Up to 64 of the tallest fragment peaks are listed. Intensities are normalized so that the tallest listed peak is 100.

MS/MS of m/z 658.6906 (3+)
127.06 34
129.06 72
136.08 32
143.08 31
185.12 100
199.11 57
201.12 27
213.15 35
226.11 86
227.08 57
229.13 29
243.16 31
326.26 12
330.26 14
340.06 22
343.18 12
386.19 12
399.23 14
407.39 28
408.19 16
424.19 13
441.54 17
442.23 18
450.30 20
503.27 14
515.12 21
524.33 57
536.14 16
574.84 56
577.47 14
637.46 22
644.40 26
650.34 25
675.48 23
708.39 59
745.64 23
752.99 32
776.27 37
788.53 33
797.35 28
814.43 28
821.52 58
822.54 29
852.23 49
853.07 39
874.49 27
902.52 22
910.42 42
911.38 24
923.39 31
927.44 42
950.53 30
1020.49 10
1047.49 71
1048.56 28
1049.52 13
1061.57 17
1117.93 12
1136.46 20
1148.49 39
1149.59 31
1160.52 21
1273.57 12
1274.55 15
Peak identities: 407.39 -> y3 +FIK, 536.14 -> y4 +E, 708.39 -> y6 +TA, 821.52 -> y7 +L, 950.53 -> y8 +E, 1047.49 -> y9 +P, 524.33 -> y9²⁺, 1160.52 -> y10 +L, 852.23 -> y14²⁺, 136.08 -> b2²⁺ +K[+43.0058]V, 343.18 -> b5²⁺ +EER, 814.43 -> b6 +E, 927.44 -> b7 +L, 577.47 -> b9²⁺ +PE, 129.06 -> y1-H2O, 797.35 -> b6-NH3, 675.48 -> b11-H2O²⁺, 243.16 -> a2, 822.54 -> y7 M+1, 1048.56 -> y9 M+1
Candidate peptides:
#1 K[+43.0058]VEERELPELTAEFIK: 0.75
#2 [+43.0058]-KVEERELPELTAEFIK: 0.05
These differ only in where the modification sits.

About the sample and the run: Enzyme: trypsin. Tandem mass spectra were obtained on Orbitrap Fusion by means of HCD fragmentation. Expect fragment mass errors of up to 0.5 m/z.